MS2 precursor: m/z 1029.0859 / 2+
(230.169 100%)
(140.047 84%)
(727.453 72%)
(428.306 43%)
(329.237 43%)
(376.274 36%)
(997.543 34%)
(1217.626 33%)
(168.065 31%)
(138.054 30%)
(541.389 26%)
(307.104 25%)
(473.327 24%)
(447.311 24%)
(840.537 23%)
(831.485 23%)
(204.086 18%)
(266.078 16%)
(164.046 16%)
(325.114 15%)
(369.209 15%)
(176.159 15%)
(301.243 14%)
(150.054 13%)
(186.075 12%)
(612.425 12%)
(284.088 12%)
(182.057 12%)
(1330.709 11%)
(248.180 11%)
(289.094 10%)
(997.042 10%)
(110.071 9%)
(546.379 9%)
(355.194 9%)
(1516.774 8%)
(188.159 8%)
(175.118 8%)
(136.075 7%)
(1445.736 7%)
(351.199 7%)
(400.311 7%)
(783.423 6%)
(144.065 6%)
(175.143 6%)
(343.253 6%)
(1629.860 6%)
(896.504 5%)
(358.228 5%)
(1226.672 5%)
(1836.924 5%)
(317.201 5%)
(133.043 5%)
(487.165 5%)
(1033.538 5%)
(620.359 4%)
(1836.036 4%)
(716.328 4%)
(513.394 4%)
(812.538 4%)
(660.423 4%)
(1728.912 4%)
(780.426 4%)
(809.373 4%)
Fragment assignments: y1 = 376.274, y2 = 447.311, y3 = 546.379, y4 = 660.423, y6 = 831.485, y8 = 1033.538, y10 = 1217.626, y11 = 1330.709, y12 = 1445.736, y13 = 1516.774, y14 = 1629.860, y15 = 1728.912, b1 = 329.237, b2 = 428.306, b3 = 541.389, b4 = 612.425, b5 = 727.453, b6 = 840.537, b10 = 1226.672, a1 = 301.243, a2 = 400.311, a3 = 513.394, a6 = 812.538, tag ion = 230.169
Candidate sequences:
1. (tmt)-VVIADLPSSDGNNVAK(tmt) (prob. 99%)
Calculated mass: 2056.1570 Da
Precursor mass error: +0.1 ppm
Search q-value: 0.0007
Protein match: 3-hydroxyacyl-CoA dehydrogenase type-2 (NEMVEDRAFT_v1g163220, A7RVM2)
Position in protein: 36-51
Species: Nematostella vectensis
Observed mass: 2056.157 Da
Residues the ladder does not order: P7-S8, S9-D10, G11-N12

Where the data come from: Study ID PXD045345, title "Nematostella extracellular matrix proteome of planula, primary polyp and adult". Sampled organism(s): Nematostella vectensis. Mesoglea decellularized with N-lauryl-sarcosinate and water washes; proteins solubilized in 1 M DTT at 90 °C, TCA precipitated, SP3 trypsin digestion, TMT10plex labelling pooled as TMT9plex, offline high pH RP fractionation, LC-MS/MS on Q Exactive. Sample conditions: material: decellularized mesoglea (extracellular matrix). Digestion protease: trypsin. The data come from Q Exactive.